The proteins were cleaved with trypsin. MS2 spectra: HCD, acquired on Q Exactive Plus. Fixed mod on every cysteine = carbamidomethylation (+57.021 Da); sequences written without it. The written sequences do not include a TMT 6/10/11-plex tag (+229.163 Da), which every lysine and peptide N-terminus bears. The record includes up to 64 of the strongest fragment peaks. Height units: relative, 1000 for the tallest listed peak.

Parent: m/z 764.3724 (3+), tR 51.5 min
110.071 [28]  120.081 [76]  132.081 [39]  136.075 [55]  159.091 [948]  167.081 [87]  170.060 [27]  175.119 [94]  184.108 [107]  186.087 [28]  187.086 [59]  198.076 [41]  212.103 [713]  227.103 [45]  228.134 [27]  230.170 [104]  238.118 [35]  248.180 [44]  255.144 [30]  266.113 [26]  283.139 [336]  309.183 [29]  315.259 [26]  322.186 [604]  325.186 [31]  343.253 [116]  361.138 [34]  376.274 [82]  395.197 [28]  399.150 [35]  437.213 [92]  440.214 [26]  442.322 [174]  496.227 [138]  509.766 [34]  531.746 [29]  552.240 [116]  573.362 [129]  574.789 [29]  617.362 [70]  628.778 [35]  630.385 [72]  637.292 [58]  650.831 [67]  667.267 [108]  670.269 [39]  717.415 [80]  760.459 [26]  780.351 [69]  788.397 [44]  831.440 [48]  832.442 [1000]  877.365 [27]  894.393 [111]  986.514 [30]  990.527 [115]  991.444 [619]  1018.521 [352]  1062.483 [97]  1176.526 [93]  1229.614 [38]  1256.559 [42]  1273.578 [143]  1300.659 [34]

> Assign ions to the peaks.
175.119 -> y1 +R, 322.186 -> y2 +F, 437.213 -> y3 +D, 552.240 -> y4 +D, 667.267 -> y5 +D, 780.351 -> y6 +L, 894.393 -> y7 +N, 991.444 -> y8 +P, 496.227 -> y8^2+, 1062.483 -> y9 +A, 531.746 -> y9^2+, 1176.526 -> y10 +N, 1273.578 -> y11 +P, 637.292 -> y11^2+, 343.253 -> b1 +L, 442.322 -> b2 +V, 573.362 -> b3 +M, 630.385 -> b4 +G, 717.415 -> b5 +S, 832.442 -> b6 +D, 1018.521 -> b7 +W, 1229.614 -> b9 +PN, 1300.659 -> b10 +A, 877.365 -> y7-17, 1256.559 -> y11-17, 628.778 -> y11-17^2+, 315.259 -> a1, 990.527 -> a7, 184.108 -> int PN-28, 186.087 -> int NA, 212.103 -> int PN, 228.134 -> int NL, 283.139 -> int PNA, 325.186 -> int PNL, 440.214 -> int PNLD, 670.269 -> int PNLDDD, 120.081 -> immonium F, 159.091 -> immonium W, 230.170 -> intact tag

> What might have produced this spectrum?
LVMGSDWPNAPNLDDDFR - 99%

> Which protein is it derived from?
Amidohydrolase-related domain-containing protein (E8L03_11535, A0ABX6NGX8), residues 265 to 282 (not unique: other genes encoding it, 1).

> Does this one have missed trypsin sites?
Missed sites: 0.

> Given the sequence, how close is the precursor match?
Theoretical m/z 764.3703; mass error +2.7 ppm.

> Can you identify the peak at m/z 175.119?
Peak at m/z 175.119, assigned y1: the last residue (R), charge 1+.